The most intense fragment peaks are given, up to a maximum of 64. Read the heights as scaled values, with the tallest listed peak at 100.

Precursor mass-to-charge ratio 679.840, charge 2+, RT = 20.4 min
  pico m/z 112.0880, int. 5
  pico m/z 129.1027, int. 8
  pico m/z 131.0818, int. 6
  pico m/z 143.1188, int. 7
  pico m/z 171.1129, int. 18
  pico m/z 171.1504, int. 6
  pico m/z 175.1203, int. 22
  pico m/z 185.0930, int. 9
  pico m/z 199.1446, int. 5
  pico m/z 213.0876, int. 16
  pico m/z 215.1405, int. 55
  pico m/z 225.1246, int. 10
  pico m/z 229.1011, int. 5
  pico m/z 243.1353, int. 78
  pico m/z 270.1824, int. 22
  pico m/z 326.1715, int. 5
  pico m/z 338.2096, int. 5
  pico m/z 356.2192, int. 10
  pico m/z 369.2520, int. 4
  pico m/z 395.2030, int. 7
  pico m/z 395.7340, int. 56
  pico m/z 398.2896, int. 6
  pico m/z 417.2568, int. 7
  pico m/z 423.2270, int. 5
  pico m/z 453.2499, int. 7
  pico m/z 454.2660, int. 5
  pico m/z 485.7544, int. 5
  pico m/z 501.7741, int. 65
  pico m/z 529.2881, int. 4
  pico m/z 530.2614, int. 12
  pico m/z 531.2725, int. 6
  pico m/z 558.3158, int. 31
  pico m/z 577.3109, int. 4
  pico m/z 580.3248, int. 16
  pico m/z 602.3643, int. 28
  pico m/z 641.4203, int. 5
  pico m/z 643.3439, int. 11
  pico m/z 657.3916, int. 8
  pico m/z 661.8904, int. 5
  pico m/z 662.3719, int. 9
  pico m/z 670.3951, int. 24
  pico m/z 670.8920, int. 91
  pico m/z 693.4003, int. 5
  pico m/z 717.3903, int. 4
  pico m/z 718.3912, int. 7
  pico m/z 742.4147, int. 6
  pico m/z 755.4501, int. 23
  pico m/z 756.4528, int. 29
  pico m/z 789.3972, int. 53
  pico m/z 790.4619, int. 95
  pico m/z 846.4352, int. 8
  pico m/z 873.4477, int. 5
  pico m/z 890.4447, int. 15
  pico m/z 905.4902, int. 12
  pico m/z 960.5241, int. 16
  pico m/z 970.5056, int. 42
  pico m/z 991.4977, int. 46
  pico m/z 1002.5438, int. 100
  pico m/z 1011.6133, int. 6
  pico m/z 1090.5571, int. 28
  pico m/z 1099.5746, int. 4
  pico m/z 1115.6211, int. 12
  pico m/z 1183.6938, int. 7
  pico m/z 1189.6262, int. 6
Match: ETGTPMVLPEER
Match probability: 90%
PTMs: none | Molecular formula: C57H95N15O21S | Calculated mass: 1357.6548 Da | Species: Acididesulfobacillus acetoxydans | Order not fixed by the main ion series: E1-T4, P9-E11
Ion assignments:
  pico m/z 112.0880, int. 5 [R-NH3 immonium]
  pico m/z 129.1027, int. 8 [n/a]
  pico m/z 131.0818, int. 6 [n/a]
  pico m/z 143.1188, int. 7 [n/a]
  pico m/z 171.1129, int. 18 [n/a]
  pico m/z 171.1504, int. 6 [n/a]
  pico m/z 175.1203, int. 22 [y1]
  pico m/z 185.0930, int. 9 [n/a]
  pico m/z 199.1446, int. 5 [n/a]
  pico m/z 213.0876, int. 16 [b2-H2O]
  pico m/z 215.1405, int. 55 [n/a]
  pico m/z 225.1246, int. 10 [n/a]
  pico m/z 229.1011, int. 5 [n/a]
  pico m/z 243.1353, int. 78 [n/a]
  pico m/z 270.1824, int. 22 [n/a]
  pico m/z 326.1715, int. 5 [n/a]
  pico m/z 338.2096, int. 5 [n/a]
  pico m/z 356.2192, int. 10 [n/a]
  pico m/z 369.2520, int. 4 [n/a]
  pico m/z 395.2030, int. 7 [n/a]
  pico m/z 395.7340, int. 56 [n/a]
  pico m/z 398.2896, int. 6 [n/a]
  pico m/z 417.2568, int. 7 [n/a]
  pico m/z 423.2270, int. 5 [n/a]
  pico m/z 453.2499, int. 7 [n/a]
  pico m/z 454.2660, int. 5 [n/a]
  pico m/z 485.7544, int. 5 [y8++]
  pico m/z 501.7741, int. 65 [n/a]
  pico m/z 529.2881, int. 4 [n/a]
  pico m/z 530.2614, int. 12 [y4]
  pico m/z 531.2725, int. 6 [n/a]
  pico m/z 558.3158, int. 31 [n/a]
  pico m/z 577.3109, int. 4 [n/a]
  pico m/z 580.3248, int. 16 [n/a]
  pico m/z 602.3643, int. 28 [n/a]
  pico m/z 641.4203, int. 5 [n/a]
  pico m/z 643.3439, int. 11 [y5]
  pico m/z 657.3916, int. 8 [n/a]
  pico m/z 661.8904, int. 5 [n/a]
  pico m/z 662.3719, int. 9 [n/a]
  pico m/z 670.3951, int. 24 [n/a]
  pico m/z 670.8920, int. 91 [n/a]
  pico m/z 693.4003, int. 5 [n/a]
  pico m/z 717.3903, int. 4 [n/a]
  pico m/z 718.3912, int. 7 [n/a]
  pico m/z 742.4147, int. 6 [y6]
  pico m/z 755.4501, int. 23 [n/a]
  pico m/z 756.4528, int. 29 [n/a]
  pico m/z 789.3972, int. 53 [n/a]
  pico m/z 790.4619, int. 95 [n/a]
  pico m/z 846.4352, int. 8 [n/a]
  pico m/z 873.4477, int. 5 [y7]
  pico m/z 890.4447, int. 15 [n/a]
  pico m/z 905.4902, int. 12 [n/a]
  pico m/z 960.5241, int. 16 [n/a]
  pico m/z 970.5056, int. 42 [y8]
  pico m/z 991.4977, int. 46 [n/a]
  pico m/z 1002.5438, int. 100 [n/a]
  pico m/z 1011.6133, int. 6 [n/a]
  pico m/z 1090.5571, int. 28 [n/a]
  pico m/z 1099.5746, int. 4 [n/a]
  pico m/z 1115.6211, int. 12 [n/a]
  pico m/z 1183.6938, int. 7 [n/a]
  pico m/z 1189.6262, int. 6 [n/a]
Likely also present: EILPDPIYKNR [z=2] - 243.1353 -> b2 | 356.2192 -> b3 | 417.2568 -> y3 | 580.3248 -> y4 | 790.4619 -> y6 | 905.4902 -> y7 | 1002.5438 -> y8 | 1115.6211 -> y9

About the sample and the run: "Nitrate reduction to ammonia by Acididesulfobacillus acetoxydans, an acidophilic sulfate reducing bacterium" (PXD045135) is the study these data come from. The sample is from Acididesulfobacillus acetoxydans. Experimental condition: strain: DSM 29876; material: cells; medium: anoxic basal medium with glycerol and yeast extract; time: mid-exponential phase; treatment: nitrate as electron acceptor (20 mM nitrate). Digestion was done with trypsin. Fragment spectra were generated by HCD and measured on Orbitrap Exploris 480.